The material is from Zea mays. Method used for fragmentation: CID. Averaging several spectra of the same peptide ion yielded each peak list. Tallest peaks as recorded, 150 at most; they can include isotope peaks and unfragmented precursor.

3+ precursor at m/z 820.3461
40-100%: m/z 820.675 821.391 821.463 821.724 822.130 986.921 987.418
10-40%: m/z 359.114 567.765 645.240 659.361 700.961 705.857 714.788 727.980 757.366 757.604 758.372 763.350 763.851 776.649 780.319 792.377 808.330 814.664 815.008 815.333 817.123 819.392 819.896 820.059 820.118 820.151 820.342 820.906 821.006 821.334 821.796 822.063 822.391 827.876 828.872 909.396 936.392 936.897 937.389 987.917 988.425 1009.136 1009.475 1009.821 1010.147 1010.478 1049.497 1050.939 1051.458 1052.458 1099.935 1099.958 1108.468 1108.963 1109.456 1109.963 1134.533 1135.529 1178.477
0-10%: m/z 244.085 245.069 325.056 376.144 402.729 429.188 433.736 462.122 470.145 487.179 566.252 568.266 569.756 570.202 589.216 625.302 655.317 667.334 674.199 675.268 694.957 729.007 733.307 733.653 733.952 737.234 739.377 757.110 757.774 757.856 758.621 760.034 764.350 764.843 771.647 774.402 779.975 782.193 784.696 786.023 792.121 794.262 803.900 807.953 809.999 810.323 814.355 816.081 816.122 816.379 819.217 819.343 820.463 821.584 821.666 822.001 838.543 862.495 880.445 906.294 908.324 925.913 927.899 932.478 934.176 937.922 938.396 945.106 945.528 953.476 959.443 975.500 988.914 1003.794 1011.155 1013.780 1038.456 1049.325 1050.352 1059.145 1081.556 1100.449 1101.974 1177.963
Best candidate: NEDQTGC[+57.0215]EDYISDLC[+57.0215]FVHTR
Certainty: 0.99
Mods: carbamidomethylation on C7 and carbamidomethylation on C15
Elemental formula: C101H151N29O39S2
Monoisotopic mass: 2458.0165 Da
Explained intensity: 33%
Backbone bonds with an ion: 11 of 19
Peak labels: 244.09 [b2] | 359.11 [b3] | 462.12 [internal GC[+57.0215]ED] | 470.15 [b4-NH3] | 487.18 [b4] | 567.77 [y9++] | 568.27 [y9++ isotope] | 570.20 [b5-H2O] | 645.24 [b6] | 659.36 [y5] | 700.96 [y17+++] | 705.86 [y11++] | 763.35 [y12++] | 763.85 [y12++ isotope] | 764.35 [y12++ 2nd isotope] | 764.84 [y12++ 3rd isotope] | 814.36 [prec-H2O+++] | 814.66 [prec-NH3+++] | 815.01 [prec-NH3+++ isotope] | 815.33 [prec-NH3+++ 2nd isotope] | 820.34 [prec+++] | 827.88 [y13++] | 927.90 [y15-NH3++] | 932.48 [y7] | 936.39 [y15++] | 936.90 [y15++ isotope] | 937.39 [y15++ 2nd isotope] | 986.92 [y16++] | 987.42 [y16++ isotope] | 987.92 [y16++ 2nd isotope] | 988.43 [y16++ 3rd isotope] | 1049.33 [b9] | 1050.94 [y17++] | 1051.46 [y17++ isotope] | 1099.96 [y18-NH3++] | 1100.45 [y18-NH3++ isotope] | 1108.47 [y18++] | 1108.96 [y18++ isotope] | 1109.46 [y18++ 2nd isotope] | 1109.96 [y18++ 3rd isotope] | 1134.53 [y9] | 1135.53 [y9 isotope]